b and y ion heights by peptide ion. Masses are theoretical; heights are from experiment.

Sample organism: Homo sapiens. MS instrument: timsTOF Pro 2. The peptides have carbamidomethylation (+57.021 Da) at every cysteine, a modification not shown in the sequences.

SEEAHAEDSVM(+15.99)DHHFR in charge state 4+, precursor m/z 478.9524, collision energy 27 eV
[1159.495, 38] (y9)
[869.327, 63] (b8)
[858.368, 88] (y6)
[748.820, 100] (y12²⁺)
[711.332, 50] (y5)
[680.291, 71] (y11²⁺)
[644.772, 88] (y10²⁺)
[596.305, 66] (y4)
[522.738, 82] (y8²⁺)
[459.246, 68] (y3)
[435.167, 85] (b8²⁺)
[429.687, 82] (y6²⁺)
[322.187, 67] (y2)

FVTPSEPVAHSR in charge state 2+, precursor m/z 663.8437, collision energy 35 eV
[1080.543, 97] (y10)
[979.496, 55] (y9)
[882.443, 55] (y8)
[795.411, 39] (y7)
[666.368, 60] (y6)
[569.315, 59] (y5)
[470.247, 70] (y4)
[399.210, 100] (y3)
[348.192, 55] (b3)
[247.144, 45] (b2)

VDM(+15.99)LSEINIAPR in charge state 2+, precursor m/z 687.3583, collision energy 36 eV
[1274.641, 37] (y11)
[1159.614, 42] (y10)
[1012.579, 46] (y9)
[918.424, 46] (b8)
[899.495, 54] (y8)
[812.462, 45] (y7)
[804.381, 46] (b7)
[683.420, 73] (y6)
[570.336, 100] (y5)
[475.222, 29] (b4)
[456.293, 61] (y4)
[362.138, 87] (b3)
[343.209, 66] (y3)
[272.172, 71] (y2)